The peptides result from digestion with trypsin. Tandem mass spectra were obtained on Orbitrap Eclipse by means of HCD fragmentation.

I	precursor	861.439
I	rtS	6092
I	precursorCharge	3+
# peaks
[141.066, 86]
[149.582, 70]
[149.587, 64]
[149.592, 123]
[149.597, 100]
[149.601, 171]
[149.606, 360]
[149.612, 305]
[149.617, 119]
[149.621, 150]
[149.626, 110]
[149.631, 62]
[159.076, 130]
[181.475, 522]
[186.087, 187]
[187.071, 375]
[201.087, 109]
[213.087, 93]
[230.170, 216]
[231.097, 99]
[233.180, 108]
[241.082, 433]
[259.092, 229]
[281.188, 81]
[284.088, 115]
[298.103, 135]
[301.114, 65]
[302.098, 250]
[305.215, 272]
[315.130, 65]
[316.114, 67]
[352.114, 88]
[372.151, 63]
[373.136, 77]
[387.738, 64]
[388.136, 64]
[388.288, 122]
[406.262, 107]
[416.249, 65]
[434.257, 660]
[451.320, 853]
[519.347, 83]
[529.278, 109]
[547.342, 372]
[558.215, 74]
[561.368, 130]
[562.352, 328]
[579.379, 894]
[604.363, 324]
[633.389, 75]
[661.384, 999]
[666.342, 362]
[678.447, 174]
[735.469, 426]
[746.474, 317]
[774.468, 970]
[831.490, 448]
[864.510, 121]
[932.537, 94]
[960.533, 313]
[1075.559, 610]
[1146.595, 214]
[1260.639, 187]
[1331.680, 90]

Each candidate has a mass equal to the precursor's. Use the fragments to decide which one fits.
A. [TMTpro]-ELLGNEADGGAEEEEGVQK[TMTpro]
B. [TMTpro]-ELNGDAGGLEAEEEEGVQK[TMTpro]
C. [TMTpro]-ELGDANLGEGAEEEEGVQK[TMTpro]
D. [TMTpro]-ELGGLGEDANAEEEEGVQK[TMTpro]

D, sequence [TMTpro]-ELGGLGEDANAEEEEGVQK[TMTpro]. Per candidate, the matched b and y ions number 12 for A, 10 for B, 10 for C and 16 for D.

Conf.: 0.99
Annotated peaks: 661.384: b4, 774.468: b5, 579.379: y2, 451.320: y1, 434.257: b1, 1075.559: b8, 831.490: b6, 241.082: int(EE-H2O), 735.469: y4, 187.071: int(GE), 547.342: b2, 562.352: y2-NH3, 604.363: b3, 746.474: a5, 960.533: b7, 305.215: tag ion, 302.098: int(GED), 259.092: int(EE), 1146.595: b9, 186.087: int(AN), 1260.639: b10, 678.447: y3, 298.103: int(EDA-H2O), 561.368: y2-H2O, 159.076: int(GE-CO), 864.510: y5, 284.088: int(GED-H2O), 201.087: int(AE), 406.262: a1, 231.097: int(EE-CO), 932.537: a7, 1331.680: b11, 519.347: a2, 373.136: int(GEDA), 633.389: a4, 316.114: int(EDA), 301.114: int(DAN), 315.130: int(NAE), 388.136: int(EEE), 372.151: int(DANA)